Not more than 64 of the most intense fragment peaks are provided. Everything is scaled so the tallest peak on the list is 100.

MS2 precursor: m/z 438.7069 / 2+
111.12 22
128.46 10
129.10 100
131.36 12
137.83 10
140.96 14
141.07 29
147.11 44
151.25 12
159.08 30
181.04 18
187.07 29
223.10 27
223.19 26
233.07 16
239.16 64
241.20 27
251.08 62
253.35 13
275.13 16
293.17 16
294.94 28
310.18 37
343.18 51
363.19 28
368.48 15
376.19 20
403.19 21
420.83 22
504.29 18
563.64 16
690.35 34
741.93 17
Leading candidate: ADADKNDK 98%
Modified residues: none
Molecular formula: C34H57N11O16
Share of listed intensity explained: 33%
Bond coverage: 5 of 7
Taxon: Drosophila melanogaster
Precursor neutral mass: 875.399 Da
Peak assignments:
129.10: y1-H2O
147.11: y1
690.35: y6
159.08: a2
187.07: b2
403.19: y7++
376.19: y3
504.29: y4

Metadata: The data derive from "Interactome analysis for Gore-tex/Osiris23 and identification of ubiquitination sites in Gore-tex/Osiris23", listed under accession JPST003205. In terms of species, the sample is from Drosophila melanogaster. Conditions of this sample: strain: Schneider 2 (S2) cells; material: cultured cells; medium: Sf-900II serum-free medium. The sample was digested using trypsin.